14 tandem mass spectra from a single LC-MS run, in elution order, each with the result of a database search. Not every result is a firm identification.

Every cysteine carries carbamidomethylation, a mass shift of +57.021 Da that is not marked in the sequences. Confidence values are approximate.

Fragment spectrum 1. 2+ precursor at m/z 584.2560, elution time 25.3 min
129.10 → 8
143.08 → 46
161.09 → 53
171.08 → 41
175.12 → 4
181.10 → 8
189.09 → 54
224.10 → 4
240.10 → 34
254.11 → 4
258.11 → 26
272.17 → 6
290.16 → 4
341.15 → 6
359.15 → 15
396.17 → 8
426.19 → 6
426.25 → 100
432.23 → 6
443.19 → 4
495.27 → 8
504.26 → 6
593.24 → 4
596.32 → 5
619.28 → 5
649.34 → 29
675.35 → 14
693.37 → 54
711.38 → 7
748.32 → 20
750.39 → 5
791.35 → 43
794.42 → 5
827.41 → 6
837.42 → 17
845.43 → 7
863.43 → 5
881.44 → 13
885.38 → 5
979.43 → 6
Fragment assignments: 175.12: y1 +R, 272.17: y2 +P, 426.25: y4 +PG, 593.24: y5 +S[Phospho], 791.35: y7 +PT, 396.17: y7++, 979.43: y9 +ST, 189.09: b2 +ST, 495.27: y5-H3PO4, 596.32: y6-H3PO4, 693.37: y7-H3PO4, 794.42: y8-H3PO4, 881.44: y9-H3PO4, 171.08: b2-H2O, 258.11: b3-H2O, 359.15: b4-H2O, 161.09: a2
Best candidate: STSTPTS[Phospho]PGPR [99%]
Theoretical neutral mass: 1166.4969 Da
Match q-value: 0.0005
Protein's organism: Mus musculus

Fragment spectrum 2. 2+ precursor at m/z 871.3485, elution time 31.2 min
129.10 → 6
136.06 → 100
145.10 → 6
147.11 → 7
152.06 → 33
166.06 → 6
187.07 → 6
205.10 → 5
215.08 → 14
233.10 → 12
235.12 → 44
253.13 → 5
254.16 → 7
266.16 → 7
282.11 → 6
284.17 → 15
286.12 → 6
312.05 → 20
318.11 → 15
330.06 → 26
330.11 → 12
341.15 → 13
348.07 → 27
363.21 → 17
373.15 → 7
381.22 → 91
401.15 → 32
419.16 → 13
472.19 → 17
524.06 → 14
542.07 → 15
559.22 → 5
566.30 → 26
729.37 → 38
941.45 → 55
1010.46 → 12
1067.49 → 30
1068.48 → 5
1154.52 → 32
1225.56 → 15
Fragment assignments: 147.11: y1 +K, 284.17: y2 +H, 381.22: y3 +P, 566.30: y5 +GQ, 729.37: y6 +Y, 941.45: y8 +PD, 187.07: b2 +AD, 318.11: b3 +M, 419.16: b4 +T, 129.10: y1-H2O, 266.16: y2-H2O, 363.21: y3-H2O, 1010.46: y9-H3PO4, 1067.49: y10-H3PO4, 1154.52: y11-H3PO4, 1225.56: y12-H3PO4, 401.15: b4-H2O, 472.19: b5-H2O, 559.22: b6-H2O, 205.10: internal MT-CO, 215.08: internal MT-H2O, 233.10: internal MT, 235.12: internal PH
Best candidate: ADMTASGS[Phospho]PDYGQPHK [98%]
Theoretical neutral mass: 1740.6815 Da
Protein's organism: Mus musculus

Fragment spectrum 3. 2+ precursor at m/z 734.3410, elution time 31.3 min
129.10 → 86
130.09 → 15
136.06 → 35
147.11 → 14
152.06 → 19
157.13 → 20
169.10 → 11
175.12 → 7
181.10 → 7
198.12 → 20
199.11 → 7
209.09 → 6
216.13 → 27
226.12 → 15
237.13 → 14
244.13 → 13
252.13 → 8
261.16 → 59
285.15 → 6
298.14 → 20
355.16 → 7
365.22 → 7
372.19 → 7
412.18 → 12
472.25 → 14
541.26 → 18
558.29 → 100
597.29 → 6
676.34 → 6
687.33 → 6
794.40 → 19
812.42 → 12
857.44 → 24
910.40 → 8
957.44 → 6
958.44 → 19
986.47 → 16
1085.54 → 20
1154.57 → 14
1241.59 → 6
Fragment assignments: 147.11: y1 +K, 261.16: y2 +N, 558.29: y5 +PAE, 687.33: y6 +E, 857.44: y8 +GL, 986.47: y9 +E, 1085.54: y10 +V, 216.13: b2 +KS, 910.40: b8, 129.10: y1-H2O, 130.09: y1-NH3, 244.13: y2-NH3, 372.19: y3-H2O, 541.26: y5-NH3, 1154.57: y11-H3PO4, 1241.59: y12-H3PO4, 198.12: b2-H2O, 199.11: b2-NH3, 285.15: b3-H3PO4, 812.42: b8-H3PO4, 169.10: internal PA, 298.14: internal EPA, 412.18: internal PAEN
Best candidate: KSS[Phospho]VEGLEPAENK [98%]
Theoretical neutral mass: 1466.6654 Da
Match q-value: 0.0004
Protein's organism: Mus musculus

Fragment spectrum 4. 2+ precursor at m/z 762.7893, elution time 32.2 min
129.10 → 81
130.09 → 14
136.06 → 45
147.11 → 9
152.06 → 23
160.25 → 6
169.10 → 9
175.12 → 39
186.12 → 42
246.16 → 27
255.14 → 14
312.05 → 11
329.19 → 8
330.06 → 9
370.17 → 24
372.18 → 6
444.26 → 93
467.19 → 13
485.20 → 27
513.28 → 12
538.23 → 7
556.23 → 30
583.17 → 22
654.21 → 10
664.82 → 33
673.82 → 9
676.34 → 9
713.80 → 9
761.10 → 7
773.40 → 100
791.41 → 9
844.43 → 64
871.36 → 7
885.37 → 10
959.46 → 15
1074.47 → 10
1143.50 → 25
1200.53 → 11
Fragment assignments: 175.12: y1 +R, 246.16: y2 +A, 444.26: y4 +PT, 871.36: y7 +PYS[Phospho], 186.12: b2 +KG, 583.17: b5 +S[Phospho]DD, 654.21: b6 +A, 329.19: y3-H2O, 513.28: y5-H3PO4, 676.34: y6-H3PO4, 773.40: y7-H3PO4, 844.43: y8-H3PO4, 959.46: y9-H3PO4, 169.10: b2-NH3, 255.14: b3-H3PO4, 370.17: b4-H3PO4, 485.20: b5-H3PO4, 556.23: b6-H3PO4, 713.80: precursor-H3PO4++
Best candidate: KGS[Phospho]DDAPYS[Phospho]PTAR [99%]
Theoretical neutral mass: 1523.5695 Da
Protein's organism: Mus musculus

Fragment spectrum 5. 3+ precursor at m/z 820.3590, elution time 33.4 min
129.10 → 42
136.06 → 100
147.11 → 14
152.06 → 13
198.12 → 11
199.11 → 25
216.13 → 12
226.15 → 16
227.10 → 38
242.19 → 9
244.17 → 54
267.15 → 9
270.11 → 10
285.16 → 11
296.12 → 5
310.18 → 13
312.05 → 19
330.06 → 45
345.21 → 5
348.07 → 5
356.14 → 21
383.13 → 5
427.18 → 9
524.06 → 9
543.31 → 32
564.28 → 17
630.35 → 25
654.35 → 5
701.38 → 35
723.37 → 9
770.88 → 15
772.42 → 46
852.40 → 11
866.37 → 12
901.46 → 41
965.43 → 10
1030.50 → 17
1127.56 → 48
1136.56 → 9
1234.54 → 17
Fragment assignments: 147.11: y1 +K, 244.17: y2 +P, 345.21: y3 +T, 543.31: y5 +PT, 630.35: y6 +S, 701.38: y7 +A, 772.42: y8 +A, 901.46: y9 +E, 1030.50: y10 +E, 1127.56: y11 +P, 564.28: y11++, 216.13: b2 +KS, 383.13: b3 +S[Phospho], 965.43: b8, 129.10: y1-H2O, 226.15: y2-H2O, 198.12: b2-H2O, 199.11: b2-NH3, 285.16: b3-H3PO4, 1234.54: b11-H3PO4, 227.10: internal EP, 356.14: internal EPE, 427.18: internal PEEA, 654.35: internal PKEEVA
Best candidate: KSS[Phospho]PKEEVAS[Phospho]EPEEAASPTTPK [95%]
Theoretical neutral mass: 2458.0554 Da
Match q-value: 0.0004
Protein's organism: Mus musculus

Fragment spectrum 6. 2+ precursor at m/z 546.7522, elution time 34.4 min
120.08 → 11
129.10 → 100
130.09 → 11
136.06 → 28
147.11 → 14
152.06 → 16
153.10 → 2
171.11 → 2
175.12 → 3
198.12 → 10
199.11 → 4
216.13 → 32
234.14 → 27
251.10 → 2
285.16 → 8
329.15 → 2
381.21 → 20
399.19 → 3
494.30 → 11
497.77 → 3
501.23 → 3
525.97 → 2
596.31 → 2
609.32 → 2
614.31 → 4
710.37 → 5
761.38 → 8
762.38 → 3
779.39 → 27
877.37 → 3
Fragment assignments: 147.11: y1 +K, 234.14: y2 +S, 381.21: y3 +F, 494.30: y4 +I, 609.32: y5 +D, 710.37: y6 +T, 877.37: y7 +S[Phospho], 216.13: b2 +SK, 129.10: y1-H2O, 130.09: y1-NH3, 779.39: y7-H3PO4, 198.12: b2-H2O, 199.11: b2-NH3, 285.16: b3-H3PO4, 501.23: b5-H3PO4, 614.31: b6-H3PO4, 761.38: b7-H3PO4, 497.77: precursor-H3PO4++, 120.08: immonium F
Best candidate: SKS[Phospho]TDIFSK [98%]
Theoretical neutral mass: 1091.4900 Da
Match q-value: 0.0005
Protein's organism: Mus musculus

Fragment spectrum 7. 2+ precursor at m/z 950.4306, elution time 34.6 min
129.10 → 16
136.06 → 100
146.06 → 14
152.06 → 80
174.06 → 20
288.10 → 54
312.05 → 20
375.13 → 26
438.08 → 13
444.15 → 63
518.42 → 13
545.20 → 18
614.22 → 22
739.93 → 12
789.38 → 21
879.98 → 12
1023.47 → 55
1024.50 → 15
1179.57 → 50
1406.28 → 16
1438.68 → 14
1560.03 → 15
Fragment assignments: 789.38: y7, 1023.47: y9 +YA, 1179.57: y11 +GV, 1438.68: y14 +TSA, 174.06: b1 +[Acetyl]-M, 288.10: b2 +N, 375.13: b3 +S, 129.10: y1-H2O, 444.15: b4-H2O, 545.20: b5-H2O, 146.06: a1
Best candidate: [Acetyl]-MNSSTSAGVYANGNDNKK [90%]
Theoretical neutral mass: 1898.8429 Da
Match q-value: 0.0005
Protein's organism: Mus musculus

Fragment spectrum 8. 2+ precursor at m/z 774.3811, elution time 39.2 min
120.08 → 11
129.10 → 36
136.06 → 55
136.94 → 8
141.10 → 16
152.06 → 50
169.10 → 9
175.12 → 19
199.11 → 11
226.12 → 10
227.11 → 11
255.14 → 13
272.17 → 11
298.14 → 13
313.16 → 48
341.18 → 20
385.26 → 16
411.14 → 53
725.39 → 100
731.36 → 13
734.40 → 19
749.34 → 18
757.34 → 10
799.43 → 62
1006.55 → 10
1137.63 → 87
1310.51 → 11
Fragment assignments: 175.12: y1 +R, 272.17: y2 +P, 385.26: y3 +I, 799.43: y7, 1137.63: y10 +PLQ, 411.14: b3 +SRS[Phospho], 749.34: b6 +PLQ, 255.14: y2-NH3, 227.11: b2-NH3, 313.16: b3-H3PO4, 725.39: precursor-H3PO4++, 199.11: internal PT, 226.12: internal QP
Best candidate: SRS[Phospho]PLQPTSEIPR [90%]
Theoretical neutral mass: 1546.7505 Da
Protein's organism: Mus musculus

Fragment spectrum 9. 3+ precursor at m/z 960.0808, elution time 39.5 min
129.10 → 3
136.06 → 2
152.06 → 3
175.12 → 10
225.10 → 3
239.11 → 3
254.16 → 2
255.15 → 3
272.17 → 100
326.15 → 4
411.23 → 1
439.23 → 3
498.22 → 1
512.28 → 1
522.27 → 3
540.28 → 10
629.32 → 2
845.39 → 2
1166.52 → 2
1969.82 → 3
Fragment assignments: 175.12: y1 +R, 272.17: y2 +P, 629.32: y5 +IED, 845.39: y7 +TD, 439.23: b4, 540.28: b5 +T, 1166.52: b11, 254.16: y2-H2O, 255.15: y2-NH3, 522.27: b5-H2O, 411.23: a4, 512.28: a5, 225.10: internal SH, 239.11: internal HT, 326.15: internal TSH, 498.22: internal PGLDD
Best candidate: LTSHTPGLDDEKEAS[Phospho]ENETDIEDPR [85%]
Theoretical neutral mass: 2877.2189 Da
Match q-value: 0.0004
Protein's organism: Mus musculus

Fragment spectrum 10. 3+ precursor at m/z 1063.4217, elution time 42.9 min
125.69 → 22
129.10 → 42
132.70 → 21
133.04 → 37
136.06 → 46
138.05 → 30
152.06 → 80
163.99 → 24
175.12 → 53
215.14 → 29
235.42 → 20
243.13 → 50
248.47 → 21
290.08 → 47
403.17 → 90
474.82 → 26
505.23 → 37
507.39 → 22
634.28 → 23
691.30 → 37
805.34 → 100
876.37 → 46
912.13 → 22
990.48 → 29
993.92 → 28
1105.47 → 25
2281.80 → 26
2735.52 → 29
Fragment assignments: 175.12: y1 +R, 505.23: y5, 634.28: y6 +E, 691.30: y7 +G, 805.34: y8 +N, 876.37: y9 +A, 243.13: b2 +LE, 403.17: b3 +C, 215.14: a2, 290.08: internal EC, 133.04: immonium C(cam)
Best candidate: LECELESEDPDKGGNES[Phospho]DDLANGETGGDR [70%]; alternatively LECELES[Phospho]EDPDKGGNESDDLANGETGGDR [20%]
Localization is not certain.
Protein's organism: Mus musculus

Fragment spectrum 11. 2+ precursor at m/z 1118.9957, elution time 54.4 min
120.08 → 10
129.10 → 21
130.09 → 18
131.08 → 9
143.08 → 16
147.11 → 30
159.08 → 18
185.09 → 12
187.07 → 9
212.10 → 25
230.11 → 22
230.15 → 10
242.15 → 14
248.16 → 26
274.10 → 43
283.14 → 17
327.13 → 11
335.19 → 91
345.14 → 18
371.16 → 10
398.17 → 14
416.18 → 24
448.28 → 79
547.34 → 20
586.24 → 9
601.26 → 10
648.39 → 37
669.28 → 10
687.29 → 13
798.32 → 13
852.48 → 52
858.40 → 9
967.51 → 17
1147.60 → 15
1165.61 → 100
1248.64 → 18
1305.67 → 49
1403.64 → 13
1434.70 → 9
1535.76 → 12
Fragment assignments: 147.11: y1 +K, 248.16: y2 +T, 335.19: y3 +S, 448.28: y4 +L, 547.34: y5 +V, 648.39: y6 +T, 852.48: y8 +GF, 967.51: y9 +D, 1165.61: y11 +PT, 1403.64: y13 +GT[Phospho], 143.08: b2 +AA, 230.11: b3 +S, 416.18: b5 +AD, 129.10: y1-H2O, 130.09: y1-NH3, 230.15: y2-H2O, 1147.60: y11-H2O, 1248.64: y12-H3PO4, 1305.67: y13-H3PO4, 1434.70: y14-H3PO4, 1535.76: y15-H3PO4, 212.10: b3-H2O, 283.14: b4-H2O, 398.17: b5-H2O, 586.24: b7-H2O, 687.29: b8-H2O, 131.08: internal AS-CO, 159.08: internal AS, 187.07: internal AD, 274.10: internal SAD, 345.14: internal ASAD, 371.16: internal PTDG, 120.08: immonium F
Best candidate: AASADSTTEGT[Phospho]PTDGFTVLSTK [99%]
Theoretical neutral mass: 2235.9784 Da
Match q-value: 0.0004
Protein's organism: Mus musculus

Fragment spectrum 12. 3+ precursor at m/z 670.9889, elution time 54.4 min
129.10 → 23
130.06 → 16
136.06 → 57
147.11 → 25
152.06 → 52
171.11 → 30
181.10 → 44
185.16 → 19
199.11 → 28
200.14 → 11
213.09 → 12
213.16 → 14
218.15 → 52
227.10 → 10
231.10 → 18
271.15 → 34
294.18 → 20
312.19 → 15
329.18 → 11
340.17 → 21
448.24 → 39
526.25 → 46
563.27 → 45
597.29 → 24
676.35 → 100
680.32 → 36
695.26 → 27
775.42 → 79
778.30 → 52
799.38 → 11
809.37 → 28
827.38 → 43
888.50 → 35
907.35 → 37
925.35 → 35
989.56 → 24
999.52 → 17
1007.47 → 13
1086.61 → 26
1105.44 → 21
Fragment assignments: 147.11: y1 +K, 218.15: y2 +A, 448.24: y4 +TE, 563.27: y5 +D, 676.35: y6 +L, 775.42: y7 +V, 888.50: y8 +L, 989.56: y9 +T, 1086.61: y10 +P, 271.15: b2 +RN, 695.26: b5 +S[Phospho]WA, 925.35: b7 +TE, 129.10: y1-H2O, 200.14: y2-H2O, 329.18: y3-H2O, 340.17: b3-H3PO4, 526.25: b4-H3PO4, 597.29: b5-H3PO4, 778.30: b6-H2O, 827.38: b7-H3PO4, 907.35: b7-H2O, 1105.44: b9-H2O, 171.11: internal PT-CO, 181.10: internal PT-H2O, 185.16: internal LV-CO, 199.11: internal PT, 213.09: internal TE-H2O, 213.16: internal LV, 227.10: internal EP, 231.10: internal TE, 294.18: internal PTL-H2O, 312.19: internal PTL
Best candidate: RNS[Phospho]WATEPTLVLDTEAK [99%]
Theoretical neutral mass: 2009.9459 Da
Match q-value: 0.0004
Protein's organism: Mus musculus

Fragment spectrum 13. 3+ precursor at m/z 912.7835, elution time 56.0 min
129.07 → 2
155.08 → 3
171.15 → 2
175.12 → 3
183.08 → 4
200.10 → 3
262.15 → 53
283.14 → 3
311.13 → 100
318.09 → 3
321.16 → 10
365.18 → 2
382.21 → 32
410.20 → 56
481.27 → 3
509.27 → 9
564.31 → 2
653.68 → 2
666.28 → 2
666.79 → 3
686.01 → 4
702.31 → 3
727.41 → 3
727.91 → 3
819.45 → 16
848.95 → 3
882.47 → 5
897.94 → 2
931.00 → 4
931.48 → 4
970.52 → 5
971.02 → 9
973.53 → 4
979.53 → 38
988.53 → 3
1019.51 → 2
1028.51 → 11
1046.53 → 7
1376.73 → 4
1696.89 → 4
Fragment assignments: 175.12: y1 +R, 262.15: y2 +S, 973.53: y9, 727.41: y13++, 819.45: y15++ +PS, 1028.51: y19++, 183.08: b2 +[Gln->pyro-Glu]-QA, 311.13: b3 +Q, 410.20: b4 +V, 509.27: b5 +V, 882.47: y17-H3PO4++, 931.00: y18-H3PO4++, 979.53: y19-H3PO4++, 1019.51: y19-H2O++, 155.08: a2, 283.14: a3, 382.21: a4, 481.27: a5, 200.10: internal AQ, 727.91: y13++ M+1
Best candidate: [Gln->pyro-Glu]-QAQVVGDPPGS[Phospho]PSPVQRPTTLALDSR [90%]
Theoretical neutral mass: 2735.3280 Da
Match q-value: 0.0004
Protein's organism: Mus musculus

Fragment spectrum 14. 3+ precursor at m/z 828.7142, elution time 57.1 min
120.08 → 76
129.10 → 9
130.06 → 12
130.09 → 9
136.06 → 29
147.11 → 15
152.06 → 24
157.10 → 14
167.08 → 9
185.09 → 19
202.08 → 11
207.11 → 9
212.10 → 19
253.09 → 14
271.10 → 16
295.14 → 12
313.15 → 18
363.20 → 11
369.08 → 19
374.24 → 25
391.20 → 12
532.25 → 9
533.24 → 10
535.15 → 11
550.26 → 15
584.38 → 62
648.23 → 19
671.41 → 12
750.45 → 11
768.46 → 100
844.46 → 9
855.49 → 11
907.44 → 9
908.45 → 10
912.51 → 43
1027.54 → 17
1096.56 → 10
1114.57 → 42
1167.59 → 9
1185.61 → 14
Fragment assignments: 147.11: y1 +K, 374.24: y4 +GGI, 584.38: y6 +PL, 671.41: y7 +S, 768.46: y8 +P, 855.49: y9 +S, 912.51: y10 +G, 1027.54: y11 +D, 1114.57: y12 +S, 1185.61: y13 +A, 202.08: b2 +NS, 369.08: b3 +S[Phospho], 129.10: y1-H2O, 130.09: y1-NH3, 750.45: y8-H2O, 1096.56: y12-H2O, 1167.59: y13-H2O, 271.10: b3-H3PO4, 535.15: b5-H2O, 648.23: b6-H2O, 157.10: internal PS-CO, 167.08: internal PS-H2O, 185.09: internal PS, 212.10: internal PN, 295.14: internal PNT-H2O, 313.15: internal PNT, 120.08: immonium F
Best candidate: NSS[Phospho]PSISPNTSFASDGSPSPLGGIK [95%]
Theoretical neutral mass: 2483.1217 Da
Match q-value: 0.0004
Protein's organism: Mus musculus

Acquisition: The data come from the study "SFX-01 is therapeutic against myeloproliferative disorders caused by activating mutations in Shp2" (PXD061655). The specimen is from Mus musculus. The study tests whether the sulforaphane complex SFX-01 inhibits hyperactive Shp2 in a Ptpn11 D61G mouse model of Noonan syndrome. For phosphoproteomics, CD11b+ myeloid bone marrow cells from wild-type or Ptpn11 D61G heterozygous mice were treated with PBS or 10 µM SFX-01 for 2 h, and their phosphopeptides were profiled. The sample: material: CD11b+ myeloid bone marrow cells; genotype: Ptpn11 D61G heterozygous; time: 2 h; medium: serum-free medium; extract: TiO2-enriched phosphopeptides. Digestion enzyme: trypsin. Note that the instrument was Q Exactive.